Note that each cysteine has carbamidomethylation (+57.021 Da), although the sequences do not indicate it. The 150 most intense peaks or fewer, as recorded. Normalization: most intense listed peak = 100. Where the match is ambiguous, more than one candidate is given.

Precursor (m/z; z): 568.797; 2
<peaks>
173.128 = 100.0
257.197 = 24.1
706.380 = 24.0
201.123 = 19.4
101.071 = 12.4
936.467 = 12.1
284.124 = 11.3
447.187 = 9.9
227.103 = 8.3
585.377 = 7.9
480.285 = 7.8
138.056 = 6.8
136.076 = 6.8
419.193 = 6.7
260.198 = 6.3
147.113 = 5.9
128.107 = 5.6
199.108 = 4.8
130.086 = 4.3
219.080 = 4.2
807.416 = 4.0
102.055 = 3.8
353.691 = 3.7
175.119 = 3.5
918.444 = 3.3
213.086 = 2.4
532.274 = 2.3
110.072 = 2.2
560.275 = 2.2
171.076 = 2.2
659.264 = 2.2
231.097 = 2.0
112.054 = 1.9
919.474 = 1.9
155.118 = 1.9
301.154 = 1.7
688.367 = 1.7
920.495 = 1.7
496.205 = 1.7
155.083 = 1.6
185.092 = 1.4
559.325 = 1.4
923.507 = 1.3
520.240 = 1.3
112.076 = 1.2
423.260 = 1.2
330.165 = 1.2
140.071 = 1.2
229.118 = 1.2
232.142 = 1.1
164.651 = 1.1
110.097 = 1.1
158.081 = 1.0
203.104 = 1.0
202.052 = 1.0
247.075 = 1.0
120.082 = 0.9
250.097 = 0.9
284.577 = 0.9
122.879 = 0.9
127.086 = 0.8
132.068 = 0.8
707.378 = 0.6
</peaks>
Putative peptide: TVETPEGYIK [very strong]
Modifications: none
Elemental formula: C51H81N11O18
Theoretical neutral mass: 1135.5761 Da
Share of listed intensity explained: 69%
Source protein: Peptidase M42 family protein (yhfE, S5ZY72)
Fragment ions: imm. E (102.055) | y1-NH3 (130.086) | imm. Y (136.076) | y1 (147.113) | a2 (173.128) | int. TP (199.108) | b2 (201.123) | int. ET-CO (203.104) | int. ET-H2O (213.086) | int. PE (227.103) | int. VE (229.118) | int. ET (231.097) | y2 (260.198) | int. PEG (284.124) | b3 (330.165) | y6^2+ (353.691) | y3 (423.260) | int. PEGY (447.187) | y4 (480.285) | prec-NH3^2+ (560.275) | y6-H2O (688.367) | y6 (706.380) | y6 M+1 (707.378) | y7 (807.416) | y8-H2O (918.444) | y8 (936.467)

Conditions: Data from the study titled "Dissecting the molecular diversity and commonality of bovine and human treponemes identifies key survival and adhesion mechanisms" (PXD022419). Protease for the digest: trypsin. Instrument = Q Exactive.